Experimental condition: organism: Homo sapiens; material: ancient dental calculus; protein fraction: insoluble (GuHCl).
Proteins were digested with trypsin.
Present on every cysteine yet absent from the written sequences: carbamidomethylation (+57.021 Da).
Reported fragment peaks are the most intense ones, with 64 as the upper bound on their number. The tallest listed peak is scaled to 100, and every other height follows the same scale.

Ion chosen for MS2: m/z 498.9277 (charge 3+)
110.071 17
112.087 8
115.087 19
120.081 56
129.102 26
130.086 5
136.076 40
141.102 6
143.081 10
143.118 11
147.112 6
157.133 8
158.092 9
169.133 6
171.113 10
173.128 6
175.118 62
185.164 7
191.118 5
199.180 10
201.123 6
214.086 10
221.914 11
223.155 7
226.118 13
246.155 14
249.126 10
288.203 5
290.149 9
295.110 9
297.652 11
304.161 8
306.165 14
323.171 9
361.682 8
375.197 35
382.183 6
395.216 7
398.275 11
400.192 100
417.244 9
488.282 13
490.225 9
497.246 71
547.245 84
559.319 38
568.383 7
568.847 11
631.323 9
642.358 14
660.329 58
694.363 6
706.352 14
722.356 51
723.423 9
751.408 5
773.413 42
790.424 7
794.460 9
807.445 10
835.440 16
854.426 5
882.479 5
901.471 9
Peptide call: RAGDPPQLIGDAER
Estimated confidence: firm, 99%
Also possible: none
Modified residues: none | Calculated mass: 1493.7587 Da | Intensity explained: 57% | Bonds covered: 10 of 13 | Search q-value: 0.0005
Peak assignments: 112.087 = imm R-NH3; 143.118 = IG-CO internal; 158.092 = y1-NH3; 171.113 = IG internal; 175.118 = y1; 226.118 = PQ internal; 249.126 = b5^2+; 297.652 = b6^2+; 304.161 = y2; 323.171 = PPQ internal; 361.682 = b7^2+; 375.197 = y3; 382.183 = b4-H2O; 400.192 = b4; 490.225 = y4; 497.246 = b5; 547.245 = y5; 660.329 = y6; 694.363 = a7; 722.356 = b7; 773.413 = y7; 807.445 = a8; 835.440 = b8; 901.471 = y8